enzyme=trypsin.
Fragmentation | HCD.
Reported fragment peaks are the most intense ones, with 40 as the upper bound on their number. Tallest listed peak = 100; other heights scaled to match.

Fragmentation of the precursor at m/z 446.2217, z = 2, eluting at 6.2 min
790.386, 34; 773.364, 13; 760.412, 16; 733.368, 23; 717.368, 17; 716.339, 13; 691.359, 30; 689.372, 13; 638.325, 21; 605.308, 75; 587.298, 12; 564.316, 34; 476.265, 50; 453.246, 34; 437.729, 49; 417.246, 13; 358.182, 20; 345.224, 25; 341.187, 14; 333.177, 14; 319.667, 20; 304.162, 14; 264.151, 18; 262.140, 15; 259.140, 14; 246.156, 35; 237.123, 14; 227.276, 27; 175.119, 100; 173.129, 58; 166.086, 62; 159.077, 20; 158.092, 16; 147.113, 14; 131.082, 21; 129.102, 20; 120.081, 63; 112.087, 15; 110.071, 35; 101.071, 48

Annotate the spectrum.
175.12 (y1) | 246.16 (y2) | 345.22 (y3) | 476.27 (y4) | 605.31 (y5) | 733.37 (y6) | 790.39 (y7) | 159.08 (b2) | 158.09 (y1-NH3) | 587.30 (y5-H2O) | 716.34 (y6-NH3) | 358.18 (y6-H2O 2+) | 773.36 (y7-NH3) | 131.08 (a2) | 259.14 (a3) | 101.07 (Q immonium) | 112.09 (R-NH3 immonium)

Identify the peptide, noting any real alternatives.
TGQEMVAR, probability 0.99